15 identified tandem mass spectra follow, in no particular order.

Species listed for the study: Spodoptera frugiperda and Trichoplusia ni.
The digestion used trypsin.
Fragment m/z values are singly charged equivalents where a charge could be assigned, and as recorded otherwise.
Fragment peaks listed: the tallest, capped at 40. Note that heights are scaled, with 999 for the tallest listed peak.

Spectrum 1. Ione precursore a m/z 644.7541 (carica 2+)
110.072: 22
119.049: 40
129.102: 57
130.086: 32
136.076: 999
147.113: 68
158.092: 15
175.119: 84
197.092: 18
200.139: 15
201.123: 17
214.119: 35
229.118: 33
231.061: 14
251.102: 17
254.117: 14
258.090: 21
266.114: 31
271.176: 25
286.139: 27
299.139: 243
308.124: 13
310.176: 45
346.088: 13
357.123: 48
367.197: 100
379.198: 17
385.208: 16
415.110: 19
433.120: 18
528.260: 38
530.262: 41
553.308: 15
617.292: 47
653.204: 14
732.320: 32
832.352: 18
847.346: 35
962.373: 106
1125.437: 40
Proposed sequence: YYDDDSYGYK
Confidence: 0.99
Modifications: none; Precursor neutral mass: 1287.494 Da; Order not shown by the fragments: none
Labelled peaks:
110.072: 22 (unknown)
119.049: 40 (unknown)
129.102: 57 (y1-H2O)
130.086: 32 (y1-NH3)
136.076: 999 (Imm-Y)
147.113: 68 (y1)
158.092: 15 (unknown)
175.119: 84 (unknown)
197.092: 18 (unknown)
200.139: 15 (unknown)
201.123: 17 (unknown)
214.119: 35 (unknown)
229.118: 33 (unknown)
231.061: 14 (internal-DD)
251.102: 17 (internal-SY)
254.117: 14 (unknown)
258.090: 21 (unknown)
266.114: 31 (unknown)
271.176: 25 (unknown)
286.139: 27 (unknown)
299.139: 243 (a2)
308.124: 13 (internal-SYG)
310.176: 45 (y2)
346.088: 13 (internal-DDD)
357.123: 48 (unknown)
367.197: 100 (y3)
379.198: 17 (unknown)
385.208: 16 (unknown)
415.110: 19 (unknown)
433.120: 18 (internal-DDDS)
528.260: 38 (unknown)
530.262: 41 (y4)
553.308: 15 (unknown)
617.292: 47 (y5)
653.204: 14 (unknown)
732.320: 32 (y6)
832.352: 18 (unknown)
847.346: 35 (y7)
962.373: 106 (y8)
1125.437: 40 (y9)

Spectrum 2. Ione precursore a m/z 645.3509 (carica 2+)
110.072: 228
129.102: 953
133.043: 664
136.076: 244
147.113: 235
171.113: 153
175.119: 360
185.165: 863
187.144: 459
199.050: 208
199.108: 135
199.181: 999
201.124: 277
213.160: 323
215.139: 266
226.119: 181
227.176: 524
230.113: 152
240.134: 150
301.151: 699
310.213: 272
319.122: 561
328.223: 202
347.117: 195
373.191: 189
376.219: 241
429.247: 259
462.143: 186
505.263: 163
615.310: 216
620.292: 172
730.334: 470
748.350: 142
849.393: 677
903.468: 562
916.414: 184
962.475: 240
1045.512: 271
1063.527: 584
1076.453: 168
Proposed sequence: ILTLTQDETQK
Confidence: 0.99
Modifications: none; Precursor neutral mass: 1288.687 Da; Order not shown by the fragments: T9-Q10
Labelled peaks:
110.072: 228 (unknown)
129.102: 953 (y1-H2O)
133.043: 664 (unknown)
136.076: 244 (unknown)
147.113: 235 (y1)
171.113: 153 (unknown)
175.119: 360 (unknown)
185.165: 863 (unknown)
187.144: 459 (unknown)
199.050: 208 (unknown)
199.108: 135 (unknown)
199.181: 999 (a2)
201.124: 277 (unknown)
213.160: 323 (unknown)
215.139: 266 (unknown)
226.119: 181 (unknown)
227.176: 524 (b2)
230.113: 152 (unknown)
240.134: 150 (unknown)
301.151: 699 (unknown)
310.213: 272 (b3-H2O)
319.122: 561 (unknown)
328.223: 202 (b3)
347.117: 195 (unknown)
373.191: 189 (unknown)
376.219: 241 (y3)
429.247: 259 (unknown)
462.143: 186 (unknown)
505.263: 163 (y4)
615.310: 216 (unknown)
620.292: 172 (y5)
730.334: 470 (y6-H2O)
748.350: 142 (y6)
849.393: 677 (y7)
903.468: 562 (unknown)
916.414: 184 (unknown)
962.475: 240 (y8)
1045.512: 271 (y9-H2O)
1063.527: 584 (y9)
1076.453: 168 (unknown)

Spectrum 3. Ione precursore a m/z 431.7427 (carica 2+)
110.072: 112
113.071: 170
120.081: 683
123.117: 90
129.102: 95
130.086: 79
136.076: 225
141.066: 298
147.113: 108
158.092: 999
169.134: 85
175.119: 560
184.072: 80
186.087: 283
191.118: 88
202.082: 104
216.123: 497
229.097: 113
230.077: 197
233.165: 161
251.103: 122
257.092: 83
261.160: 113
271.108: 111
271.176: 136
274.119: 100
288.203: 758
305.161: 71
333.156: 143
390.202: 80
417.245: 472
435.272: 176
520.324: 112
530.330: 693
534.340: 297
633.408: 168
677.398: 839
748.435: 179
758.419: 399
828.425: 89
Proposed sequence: NAFIEIR
Confidence: 0.99
Modifications: none; Precursor neutral mass: 861.471 Da; Order not shown by the fragments: none
Labelled peaks:
110.072: 112 (unknown)
113.071: 170 (unknown)
120.081: 683 (Imm-F)
123.117: 90 (unknown)
129.102: 95 (unknown)
130.086: 79 (unknown)
136.076: 225 (unknown)
141.066: 298 (unknown)
147.113: 108 (unknown)
158.092: 999 (a2)
169.134: 85 (unknown)
175.119: 560 (y1)
184.072: 80 (unknown)
186.087: 283 (b2)
191.118: 88 (unknown)
202.082: 104 (unknown)
216.123: 497 (unknown)
229.097: 113 (unknown)
230.077: 197 (unknown)
233.165: 161 (internal-FI-CO)
251.103: 122 (unknown)
257.092: 83 (unknown)
261.160: 113 (internal-FI)
271.108: 111 (unknown)
271.176: 136 (y2-NH3)
274.119: 100 (unknown)
288.203: 758 (y2)
305.161: 71 (a3)
333.156: 143 (b3)
390.202: 80 (internal-FIE)
417.245: 472 (y3)
435.272: 176 (unknown)
520.324: 112 (unknown)
530.330: 693 (y4)
534.340: 297 (unknown)
633.408: 168 (unknown)
677.398: 839 (y5)
748.435: 179 (y6)
758.419: 399 (unknown)
828.425: 89 (unknown)

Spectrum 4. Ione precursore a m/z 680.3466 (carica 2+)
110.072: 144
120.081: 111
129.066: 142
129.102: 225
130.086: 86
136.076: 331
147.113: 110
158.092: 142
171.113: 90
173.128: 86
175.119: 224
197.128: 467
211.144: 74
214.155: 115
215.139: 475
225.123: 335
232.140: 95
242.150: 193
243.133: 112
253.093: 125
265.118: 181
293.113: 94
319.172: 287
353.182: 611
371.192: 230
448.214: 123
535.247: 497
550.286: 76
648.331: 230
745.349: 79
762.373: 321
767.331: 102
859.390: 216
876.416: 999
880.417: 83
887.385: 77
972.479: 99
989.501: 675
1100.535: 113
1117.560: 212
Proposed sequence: ELQINNLSESGR
Confidence: 0.99
Modifications: none; Precursor neutral mass: 1358.679 Da; Order not shown by the fragments: E1-L2
Labelled peaks:
110.072: 144 (unknown)
120.081: 111 (unknown)
129.066: 142 (unknown)
129.102: 225 (unknown)
130.086: 86 (unknown)
136.076: 331 (unknown)
147.113: 110 (unknown)
158.092: 142 (y1-NH3)
171.113: 90 (unknown)
173.128: 86 (unknown)
175.119: 224 (y1)
197.128: 467 (unknown)
211.144: 74 (unknown)
214.155: 115 (internal-LQ-CO)
215.139: 475 (a2)
225.123: 335 (b2-H2O)
232.140: 95 (y2)
242.150: 193 (internal-LQ)
243.133: 112 (b2)
253.093: 125 (unknown)
265.118: 181 (unknown)
293.113: 94 (unknown)
319.172: 287 (y3)
353.182: 611 (b3-H2O)
371.192: 230 (b3)
448.214: 123 (y4)
535.247: 497 (y5)
550.286: 76 (unknown)
648.331: 230 (y6)
745.349: 79 (y7-NH3)
762.373: 321 (y7)
767.331: 102 (unknown)
859.390: 216 (y8-NH3)
876.416: 999 (y8)
880.417: 83 (unknown)
887.385: 77 (unknown)
972.479: 99 (y9-NH3)
989.501: 675 (y9)
1100.535: 113 (y10-NH3)
1117.560: 212 (y10)

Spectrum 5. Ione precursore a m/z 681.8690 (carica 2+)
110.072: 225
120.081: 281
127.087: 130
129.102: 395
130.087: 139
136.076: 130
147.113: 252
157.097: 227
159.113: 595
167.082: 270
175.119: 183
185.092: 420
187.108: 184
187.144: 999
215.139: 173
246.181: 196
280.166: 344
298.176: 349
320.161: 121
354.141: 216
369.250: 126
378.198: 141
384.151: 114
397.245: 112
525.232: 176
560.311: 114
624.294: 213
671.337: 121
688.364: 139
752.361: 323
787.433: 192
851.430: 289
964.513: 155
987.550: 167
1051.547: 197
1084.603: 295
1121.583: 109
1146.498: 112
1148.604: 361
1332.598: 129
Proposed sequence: TLPSLVQVM[Oxidation]SSGK
Confidence: 0.99
Modifications: oxidation on M9; Precursor neutral mass: 1361.723 Da; Order not shown by the fragments: T1-L2, Q7-V8, S10-G12
Labelled peaks:
110.072: 225 (unknown)
120.081: 281 (unknown)
127.087: 130 (unknown)
129.102: 395 (y1-H2O)
130.087: 139 (y1-NH3)
136.076: 130 (unknown)
147.113: 252 (y1)
157.097: 227 (unknown)
159.113: 595 (unknown)
167.082: 270 (unknown)
175.119: 183 (unknown)
185.092: 420 (unknown)
187.108: 184 (y2-NH3)
187.144: 999 (a2)
215.139: 173 (b2)
246.181: 196 (unknown)
280.166: 344 (internal-LPS-H2O)
298.176: 349 (internal-LPS)
320.161: 121 (unknown)
354.141: 216 (unknown)
369.250: 126 (unknown)
378.198: 141 (y4)
384.151: 114 (unknown)
397.245: 112 (internal-PSLV)
525.232: 176 (y5)
560.311: 114 (unknown)
624.294: 213 (unknown)
671.337: 121 (unknown)
688.364: 139 (y7-CH4SO)
752.361: 323 (y7)
787.433: 192 (y8-CH4SO)
851.430: 289 (y8)
964.513: 155 (y9)
987.550: 167 (y10-CH4SO)
1051.547: 197 (y10)
1084.603: 295 (y11-CH4SO)
1121.583: 109 (unknown)
1146.498: 112 (unknown)
1148.604: 361 (y11)
1332.598: 129 (unknown)

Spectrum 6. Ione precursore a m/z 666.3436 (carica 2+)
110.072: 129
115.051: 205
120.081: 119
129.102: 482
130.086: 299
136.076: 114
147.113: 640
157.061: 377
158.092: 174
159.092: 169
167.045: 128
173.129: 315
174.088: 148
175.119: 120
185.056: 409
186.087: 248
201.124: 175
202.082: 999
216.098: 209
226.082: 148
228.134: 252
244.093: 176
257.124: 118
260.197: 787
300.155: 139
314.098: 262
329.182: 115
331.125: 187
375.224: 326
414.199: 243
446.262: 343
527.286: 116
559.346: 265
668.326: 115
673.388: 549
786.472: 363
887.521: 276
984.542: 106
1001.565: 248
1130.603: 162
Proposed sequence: SNENTLNLADIK
Confidence: 0.99
Modifications: none; Precursor neutral mass: 1330.673 Da; Order not shown by the fragments: S1-N2
Labelled peaks:
110.072: 129 (unknown)
115.051: 205 (unknown)
120.081: 119 (unknown)
129.102: 482 (y1-H2O)
130.086: 299 (y1-NH3)
136.076: 114 (unknown)
147.113: 640 (y1)
157.061: 377 (unknown)
158.092: 174 (unknown)
159.092: 169 (unknown)
167.045: 128 (unknown)
173.129: 315 (unknown)
174.088: 148 (a2)
175.119: 120 (unknown)
185.056: 409 (b2-NH3)
186.087: 248 (unknown)
201.124: 175 (unknown)
202.082: 999 (b2)
216.098: 209 (internal-NT)
226.082: 148 (internal-NE-H2O)
228.134: 252 (internal-LN)
244.093: 176 (internal-NE)
257.124: 118 (unknown)
260.197: 787 (y2)
300.155: 139 (internal-LAD)
314.098: 262 (b3-NH3)
329.182: 115 (internal-NTL)
331.125: 187 (b3)
375.224: 326 (y3)
414.199: 243 (internal-NLAD)
446.262: 343 (y4)
527.286: 116 (unknown)
559.346: 265 (y5)
668.326: 115 (unknown)
673.388: 549 (y6)
786.472: 363 (y7)
887.521: 276 (y8)
984.542: 106 (y9-NH3)
1001.565: 248 (y9)
1130.603: 162 (y10)

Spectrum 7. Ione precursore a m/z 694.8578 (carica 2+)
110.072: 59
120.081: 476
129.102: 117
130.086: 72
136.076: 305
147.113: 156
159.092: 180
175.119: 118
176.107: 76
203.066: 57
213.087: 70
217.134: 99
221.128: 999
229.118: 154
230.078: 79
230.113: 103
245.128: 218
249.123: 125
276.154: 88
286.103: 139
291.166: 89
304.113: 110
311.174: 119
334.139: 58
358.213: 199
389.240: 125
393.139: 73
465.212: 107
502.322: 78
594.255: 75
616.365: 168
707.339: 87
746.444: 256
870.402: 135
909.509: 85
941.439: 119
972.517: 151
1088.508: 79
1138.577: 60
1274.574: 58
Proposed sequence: SDTIPNVLEC[Carbamidomethyl]LK
Confidence: 0.90
Modifications: carbamidomethylation on C10; Precursor neutral mass: 1387.701 Da; Order not shown by the fragments: S1-D2, P5-L11
Labelled peaks:
110.072: 59 (unknown)
120.081: 476 (unknown)
129.102: 117 (y1-H2O)
130.086: 72 (y1-NH3)
136.076: 305 (unknown)
147.113: 156 (y1)
159.092: 180 (unknown)
175.119: 118 (unknown)
176.107: 76 (unknown)
203.066: 57 (b2)
213.087: 70 (unknown)
217.134: 99 (unknown)
221.128: 999 (unknown)
229.118: 154 (unknown)
230.078: 79 (unknown)
230.113: 103 (unknown)
245.128: 218 (unknown)
249.123: 125 (unknown)
276.154: 88 (unknown)
286.103: 139 (b3-H2O)
291.166: 89 (unknown)
304.113: 110 (b3)
311.174: 119 (unknown)
334.139: 58 (unknown)
358.213: 199 (unknown)
389.240: 125 (unknown)
393.139: 73 (unknown)
465.212: 107 (unknown)
502.322: 78 (unknown)
594.255: 75 (unknown)
616.365: 168 (unknown)
707.339: 87 (unknown)
746.444: 256 (unknown)
870.402: 135 (unknown)
909.509: 85 (unknown)
941.439: 119 (unknown)
972.517: 151 (y8)
1088.508: 79 (unknown)
1138.577: 60 (unknown)
1274.574: 58 (unknown)

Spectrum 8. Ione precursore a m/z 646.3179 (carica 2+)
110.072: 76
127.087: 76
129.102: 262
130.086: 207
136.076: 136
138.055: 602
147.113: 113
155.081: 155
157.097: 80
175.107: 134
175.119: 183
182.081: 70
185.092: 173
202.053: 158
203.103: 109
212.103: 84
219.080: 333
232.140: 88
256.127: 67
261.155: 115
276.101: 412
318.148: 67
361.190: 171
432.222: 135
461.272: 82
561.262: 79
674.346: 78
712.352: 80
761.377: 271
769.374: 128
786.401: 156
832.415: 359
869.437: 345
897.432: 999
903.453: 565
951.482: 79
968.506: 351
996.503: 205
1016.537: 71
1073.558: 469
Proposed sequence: AM[Oxidation]GLAASLEQER
Confidence: 0.99
Modifications: oxidation on M2; Precursor neutral mass: 1290.621 Da; Order not shown by the fragments: A1-M2, Q10-E11
Labelled peaks:
110.072: 76 (unknown)
127.087: 76 (unknown)
129.102: 262 (unknown)
130.086: 207 (unknown)
136.076: 136 (unknown)
138.055: 602 (unknown)
147.113: 113 (unknown)
155.081: 155 (b2-CH4SO)
157.097: 80 (unknown)
175.107: 134 (unknown)
175.119: 183 (y1)
182.081: 70 (unknown)
185.092: 173 (unknown)
202.053: 158 (unknown)
203.103: 109 (unknown)
212.103: 84 (b3-CH4SO)
219.080: 333 (b2)
232.140: 88 (unknown)
256.127: 67 (unknown)
261.155: 115 (unknown)
276.101: 412 (b3)
318.148: 67 (internal-M[Oxidation]GL)
361.190: 171 (unknown)
432.222: 135 (y3)
461.272: 82 (unknown)
561.262: 79 (y4)
674.346: 78 (y5)
712.352: 80 (unknown)
761.377: 271 (y6)
769.374: 128 (unknown)
786.401: 156 (unknown)
832.415: 359 (y7)
869.437: 345 (unknown)
897.432: 999 (unknown)
903.453: 565 (y8)
951.482: 79 (unknown)
968.506: 351 (unknown)
996.503: 205 (unknown)
1016.537: 71 (y9)
1073.558: 469 (y10)

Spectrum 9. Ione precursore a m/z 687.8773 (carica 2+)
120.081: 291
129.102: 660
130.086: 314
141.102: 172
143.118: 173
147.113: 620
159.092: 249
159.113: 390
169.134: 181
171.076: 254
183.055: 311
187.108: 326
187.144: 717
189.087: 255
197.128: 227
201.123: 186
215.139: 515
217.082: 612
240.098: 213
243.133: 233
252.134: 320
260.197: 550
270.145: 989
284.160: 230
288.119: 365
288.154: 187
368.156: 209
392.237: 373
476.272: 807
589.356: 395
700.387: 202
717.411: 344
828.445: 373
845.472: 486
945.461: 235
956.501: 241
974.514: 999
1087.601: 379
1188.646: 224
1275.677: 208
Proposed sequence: VSTLEQQISELK
Confidence: 0.99
Modifications: none; Precursor neutral mass: 1373.740 Da; Order not shown by the fragments: S9-E10
Labelled peaks:
120.081: 291 (unknown)
129.102: 660 (y1-H2O)
130.086: 314 (y1-NH3)
141.102: 172 (unknown)
143.118: 173 (unknown)
147.113: 620 (y1)
159.092: 249 (unknown)
159.113: 390 (a2)
169.134: 181 (unknown)
171.076: 254 (internal-ST-H2O)
183.055: 311 (unknown)
187.108: 326 (b2)
187.144: 717 (internal-TL-CO)
189.087: 255 (internal-ST)
197.128: 227 (internal-TL-H2O)
201.123: 186 (internal-IS)
215.139: 515 (internal-TL)
217.082: 612 (internal-SE)
240.098: 213 (unknown)
243.133: 233 (internal-LE)
252.134: 320 (unknown)
260.197: 550 (y2)
270.145: 989 (b3-H2O)
284.160: 230 (unknown)
288.119: 365 (unknown)
288.154: 187 (b3)
368.156: 209 (unknown)
392.237: 373 (unknown)
476.272: 807 (y4)
589.356: 395 (y5)
700.387: 202 (y6-NH3)
717.411: 344 (y6)
828.445: 373 (y7-NH3)
845.472: 486 (y7)
945.461: 235 (unknown)
956.501: 241 (y8-H2O)
974.514: 999 (y8)
1087.601: 379 (y9)
1188.646: 224 (y10)
1275.677: 208 (y11)

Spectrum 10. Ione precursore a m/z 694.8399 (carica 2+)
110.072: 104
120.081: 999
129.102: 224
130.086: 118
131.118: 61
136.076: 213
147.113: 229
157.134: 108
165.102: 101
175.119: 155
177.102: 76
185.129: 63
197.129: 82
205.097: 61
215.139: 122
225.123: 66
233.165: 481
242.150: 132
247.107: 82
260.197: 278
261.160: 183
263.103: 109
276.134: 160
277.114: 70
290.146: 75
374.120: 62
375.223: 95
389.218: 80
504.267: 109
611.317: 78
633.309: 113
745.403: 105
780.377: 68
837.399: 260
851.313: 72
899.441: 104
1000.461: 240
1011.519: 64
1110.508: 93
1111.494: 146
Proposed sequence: IFQYGFEEDLK
Confidence: 0.99
Modifications: none; Precursor neutral mass: 1387.665 Da; Order not shown by the fragments: I1-F2
Labelled peaks:
110.072: 104 (unknown)
120.081: 999 (Imm-F)
129.102: 224 (y1-H2O)
130.086: 118 (y1-NH3)
131.118: 61 (unknown)
136.076: 213 (Imm-Y)
147.113: 229 (y1)
157.134: 108 (unknown)
165.102: 101 (unknown)
175.119: 155 (unknown)
177.102: 76 (internal-GF-CO)
185.129: 63 (unknown)
197.129: 82 (unknown)
205.097: 61 (internal-GF)
215.139: 122 (unknown)
225.123: 66 (unknown)
233.165: 481 (a2)
242.150: 132 (unknown)
247.107: 82 (unknown)
260.197: 278 (y2)
261.160: 183 (b2)
263.103: 109 (unknown)
276.134: 160 (internal-FQ)
277.114: 70 (unknown)
290.146: 75 (unknown)
374.120: 62 (internal-EED)
375.223: 95 (y3)
389.218: 80 (b3)
504.267: 109 (y4)
611.317: 78 (unknown)
633.309: 113 (y5)
745.403: 105 (unknown)
780.377: 68 (y6)
837.399: 260 (y7)
851.313: 72 (unknown)
899.441: 104 (unknown)
1000.461: 240 (y8)
1011.519: 64 (unknown)
1110.508: 93 (y9-H2O)
1111.494: 146 (unknown)

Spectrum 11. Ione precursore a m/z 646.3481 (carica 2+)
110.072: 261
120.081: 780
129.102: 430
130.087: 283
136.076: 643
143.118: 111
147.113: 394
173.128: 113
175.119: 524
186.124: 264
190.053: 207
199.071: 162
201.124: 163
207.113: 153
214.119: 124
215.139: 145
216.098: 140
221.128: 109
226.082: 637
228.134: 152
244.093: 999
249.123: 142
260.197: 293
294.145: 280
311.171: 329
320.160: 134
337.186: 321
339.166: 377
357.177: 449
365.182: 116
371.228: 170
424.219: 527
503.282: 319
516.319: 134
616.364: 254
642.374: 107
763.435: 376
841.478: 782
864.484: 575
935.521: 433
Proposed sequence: ENLATFINELK
Confidence: 0.99
Modifications: none; Precursor neutral mass: 1290.682 Da; Order not shown by the fragments: E1-N2, N8-E9
Labelled peaks:
110.072: 261 (unknown)
120.081: 780 (Imm-F)
129.102: 430 (y1-H2O)
130.087: 283 (y1-NH3)
136.076: 643 (unknown)
143.118: 111 (unknown)
147.113: 394 (y1)
173.128: 113 (unknown)
175.119: 524 (unknown)
186.124: 264 (unknown)
190.053: 207 (unknown)
199.071: 162 (unknown)
201.124: 163 (unknown)
207.113: 153 (unknown)
214.119: 124 (unknown)
215.139: 145 (unknown)
216.098: 140 (a2)
221.128: 109 (internal-TF-CO)
226.082: 637 (b2-H2O)
228.134: 152 (internal-NL)
244.093: 999 (b2)
249.123: 142 (internal-TF)
260.197: 293 (y2)
294.145: 280 (unknown)
311.171: 329 (unknown)
320.160: 134 (internal-ATF)
337.186: 321 (unknown)
339.166: 377 (b3-H2O)
357.177: 449 (b3)
365.182: 116 (unknown)
371.228: 170 (y3-H2O)
424.219: 527 (unknown)
503.282: 319 (y4)
516.319: 134 (unknown)
616.364: 254 (y5)
642.374: 107 (unknown)
763.435: 376 (y6)
841.478: 782 (unknown)
864.484: 575 (y7)
935.521: 433 (y8)

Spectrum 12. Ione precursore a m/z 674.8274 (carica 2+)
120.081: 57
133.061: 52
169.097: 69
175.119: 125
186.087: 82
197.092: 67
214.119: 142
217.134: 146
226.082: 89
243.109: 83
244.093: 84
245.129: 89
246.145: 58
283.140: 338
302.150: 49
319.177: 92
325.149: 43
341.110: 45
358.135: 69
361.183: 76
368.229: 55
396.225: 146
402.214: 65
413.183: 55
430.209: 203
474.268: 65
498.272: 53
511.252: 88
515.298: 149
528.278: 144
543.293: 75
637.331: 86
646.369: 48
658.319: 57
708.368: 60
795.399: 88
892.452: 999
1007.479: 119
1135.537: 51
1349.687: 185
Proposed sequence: VNQDPSAYLGER
Confidence: 0.99
Modifications: none; Precursor neutral mass: 1347.640 Da; Order not shown by the fragments: V1-N2, G10-E11
Labelled peaks:
120.081: 57 (unknown)
133.061: 52 (unknown)
169.097: 69 (unknown)
175.119: 125 (y1)
186.087: 82 (unknown)
197.092: 67 (b2-NH3)
214.119: 142 (b2)
217.134: 146 (unknown)
226.082: 89 (unknown)
243.109: 83 (internal-NQ)
244.093: 84 (internal-QD)
245.129: 89 (unknown)
246.145: 58 (unknown)
283.140: 338 (unknown)
302.150: 49 (unknown)
319.177: 92 (unknown)
325.149: 43 (b3-NH3)
341.110: 45 (unknown)
358.135: 69 (internal-NQD)
361.183: 76 (y3)
368.229: 55 (unknown)
396.225: 146 (unknown)
402.214: 65 (unknown)
413.183: 55 (unknown)
430.209: 203 (unknown)
474.268: 65 (y4)
498.272: 53 (unknown)
511.252: 88 (unknown)
515.298: 149 (unknown)
528.278: 144 (unknown)
543.293: 75 (unknown)
637.331: 86 (y5)
646.369: 48 (unknown)
658.319: 57 (unknown)
708.368: 60 (y6)
795.399: 88 (y7)
892.452: 999 (y8)
1007.479: 119 (y9)
1135.537: 51 (y10)
1349.687: 185 (unknown)

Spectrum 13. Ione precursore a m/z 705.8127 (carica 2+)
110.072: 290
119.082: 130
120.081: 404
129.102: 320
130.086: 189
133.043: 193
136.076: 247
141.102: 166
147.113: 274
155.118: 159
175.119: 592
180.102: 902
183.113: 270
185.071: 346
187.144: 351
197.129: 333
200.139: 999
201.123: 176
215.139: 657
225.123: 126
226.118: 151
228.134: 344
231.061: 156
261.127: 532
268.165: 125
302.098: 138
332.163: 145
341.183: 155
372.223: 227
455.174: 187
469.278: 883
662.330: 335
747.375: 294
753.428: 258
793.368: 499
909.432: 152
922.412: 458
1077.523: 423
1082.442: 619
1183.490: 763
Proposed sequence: NLTC[Carbamidomethyl]EMC[Carbamidomethyl]EVVR
Confidence: 0.99
Modifications: carbamidomethylation on C4 and carbamidomethylation on C7; Precursor neutral mass: 1409.611 Da; Order not shown by the fragments: N1-L2, C7-V10
Labelled peaks:
110.072: 290 (unknown)
119.082: 130 (unknown)
120.081: 404 (unknown)
129.102: 320 (unknown)
130.086: 189 (unknown)
133.043: 193 (Imm-C(cam))
136.076: 247 (unknown)
141.102: 166 (unknown)
147.113: 274 (unknown)
155.118: 159 (unknown)
175.119: 592 (y1)
180.102: 902 (unknown)
183.113: 270 (unknown)
185.071: 346 (unknown)
187.144: 351 (unknown)
197.129: 333 (unknown)
200.139: 999 (a2)
201.123: 176 (unknown)
215.139: 657 (unknown)
225.123: 126 (unknown)
226.118: 151 (unknown)
228.134: 344 (b2)
231.061: 156 (unknown)
261.127: 532 (unknown)
268.165: 125 (unknown)
302.098: 138 (unknown)
332.163: 145 (unknown)
341.183: 155 (unknown)
372.223: 227 (unknown)
455.174: 187 (unknown)
469.278: 883 (unknown)
662.330: 335 (y5)
747.375: 294 (unknown)
753.428: 258 (unknown)
793.368: 499 (y6)
909.432: 152 (unknown)
922.412: 458 (y7)
1077.523: 423 (unknown)
1082.442: 619 (y8)
1183.490: 763 (y9)

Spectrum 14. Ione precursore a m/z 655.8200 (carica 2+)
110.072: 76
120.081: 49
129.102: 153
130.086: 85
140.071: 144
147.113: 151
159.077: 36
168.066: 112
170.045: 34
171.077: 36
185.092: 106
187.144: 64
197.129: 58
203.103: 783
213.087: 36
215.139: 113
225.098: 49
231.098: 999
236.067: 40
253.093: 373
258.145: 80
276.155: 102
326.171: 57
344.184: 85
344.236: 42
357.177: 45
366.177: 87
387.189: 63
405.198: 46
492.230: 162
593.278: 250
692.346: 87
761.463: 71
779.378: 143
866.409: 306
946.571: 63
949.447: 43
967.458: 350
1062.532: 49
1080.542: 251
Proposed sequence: TELTSSVTSEEK
Confidence: 0.99
Modifications: none; Precursor neutral mass: 1309.625 Da; Order not shown by the fragments: T1-E2
Labelled peaks:
110.072: 76 (unknown)
120.081: 49 (unknown)
129.102: 153 (y1-H2O)
130.086: 85 (y1-NH3)
140.071: 144 (unknown)
147.113: 151 (y1)
159.077: 36 (unknown)
168.066: 112 (unknown)
170.045: 34 (unknown)
171.077: 36 (unknown)
185.092: 106 (unknown)
187.144: 64 (internal-LT-CO)
197.129: 58 (internal-LT-H2O)
203.103: 783 (a2)
213.087: 36 (b2-H2O)
215.139: 113 (internal-LT)
225.098: 49 (unknown)
231.098: 999 (b2)
236.067: 40 (unknown)
253.093: 373 (unknown)
258.145: 80 (y2-H2O)
276.155: 102 (y2)
326.171: 57 (b3-H2O)
344.184: 85 (b3)
344.236: 42 (unknown)
357.177: 45 (unknown)
366.177: 87 (unknown)
387.189: 63 (y3-H2O)
405.198: 46 (y3)
492.230: 162 (y4)
593.278: 250 (y5)
692.346: 87 (y6)
761.463: 71 (unknown)
779.378: 143 (y7)
866.409: 306 (y8)
946.571: 63 (unknown)
949.447: 43 (y9-H2O)
967.458: 350 (y9)
1062.532: 49 (y10-H2O)
1080.542: 251 (y10)

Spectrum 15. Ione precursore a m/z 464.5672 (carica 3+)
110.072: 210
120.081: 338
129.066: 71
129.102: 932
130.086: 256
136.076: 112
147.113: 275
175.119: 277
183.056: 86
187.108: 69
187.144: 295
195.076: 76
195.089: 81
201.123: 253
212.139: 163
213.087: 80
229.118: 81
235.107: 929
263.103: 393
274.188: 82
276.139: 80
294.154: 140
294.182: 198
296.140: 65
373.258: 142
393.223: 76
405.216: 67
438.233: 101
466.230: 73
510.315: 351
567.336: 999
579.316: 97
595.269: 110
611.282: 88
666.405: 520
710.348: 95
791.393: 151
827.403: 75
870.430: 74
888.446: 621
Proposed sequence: VEM[Oxidation]KPPDGVEFK
Confidence: 0.99
Modifications: oxidation on M3; Precursor neutral mass: 1390.680 Da; Order not shown by the fragments: V1-E2, M3-K4, P6-D7, G8-E10
Labelled peaks:
110.072: 210 (unknown)
120.081: 338 (Imm-F)
129.066: 71 (unknown)
129.102: 932 (y1-H2O)
130.086: 256 (y1-NH3)
136.076: 112 (unknown)
147.113: 275 (y1)
175.119: 277 (unknown)
183.056: 86 (unknown)
187.108: 69 (unknown)
187.144: 295 (unknown)
195.076: 76 (unknown)
195.089: 81 (unknown)
201.123: 253 (a2)
212.139: 163 (unknown)
213.087: 80 (unknown)
229.118: 81 (b2)
235.107: 929 (unknown)
263.103: 393 (unknown)
274.188: 82 (unknown)
276.139: 80 (unknown)
294.154: 140 (unknown)
294.182: 198 (y2)
296.140: 65 (unknown)
373.258: 142 (unknown)
393.223: 76 (unknown)
405.216: 67 (y3-H2O)
438.233: 101 (internal-KPPD)
466.230: 73 (internal-PPDGV)
510.315: 351 (unknown)
567.336: 999 (unknown)
579.316: 97 (y5)
595.269: 110 (internal-PPDGVE)
611.282: 88 (unknown)
666.405: 520 (unknown)
710.348: 95 (unknown)
791.393: 151 (y7)
827.403: 75 (unknown)
870.430: 74 (y8-H2O)
888.446: 621 (y8)